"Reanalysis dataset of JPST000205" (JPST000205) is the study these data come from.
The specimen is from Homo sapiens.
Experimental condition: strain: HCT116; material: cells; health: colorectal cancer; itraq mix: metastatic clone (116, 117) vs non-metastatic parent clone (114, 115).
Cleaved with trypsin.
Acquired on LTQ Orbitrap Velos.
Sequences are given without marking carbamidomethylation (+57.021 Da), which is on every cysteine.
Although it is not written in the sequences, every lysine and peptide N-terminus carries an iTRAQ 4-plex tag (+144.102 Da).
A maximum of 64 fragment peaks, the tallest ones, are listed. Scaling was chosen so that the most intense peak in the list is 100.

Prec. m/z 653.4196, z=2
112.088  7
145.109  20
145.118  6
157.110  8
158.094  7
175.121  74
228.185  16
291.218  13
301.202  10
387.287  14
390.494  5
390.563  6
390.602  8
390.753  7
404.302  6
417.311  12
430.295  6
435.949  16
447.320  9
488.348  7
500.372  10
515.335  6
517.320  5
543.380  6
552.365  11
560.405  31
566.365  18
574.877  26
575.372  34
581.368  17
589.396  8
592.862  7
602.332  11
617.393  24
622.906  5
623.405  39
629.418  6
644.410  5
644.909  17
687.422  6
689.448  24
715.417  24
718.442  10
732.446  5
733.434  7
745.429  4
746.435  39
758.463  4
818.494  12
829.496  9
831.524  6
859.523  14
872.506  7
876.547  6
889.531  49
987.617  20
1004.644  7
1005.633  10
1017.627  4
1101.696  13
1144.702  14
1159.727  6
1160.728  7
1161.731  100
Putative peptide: KAEELKR
Probability correct: 99%
Calculated monoisotopic mass: 1304.8142 Da; Share of listed intensity explained: 43%; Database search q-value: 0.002; From protein: SPATS2-like protein (SPATS2L, Q9NUQ6); Measured neutral mass: 1304.825 Da
Peak assignments: imm(R-NH3) 112.088, y1-H2O 157.110, y1-NH3 158.094, y1 175.121, b1 417.311, y2-NH3 430.295, y2 447.320, b2 488.348, int. ELK 515.335, y3-NH3 543.380, y3 560.405, b6 2+ 566.365, a3 589.396, b3 617.393, precursor-H2O 2+ 644.410, precursor-NH3 2+ 644.909, y4 689.448, a4 718.442, b4 746.435, y5 818.494, a5 831.524, b5 859.523, y6-NH3 872.506, y6 889.531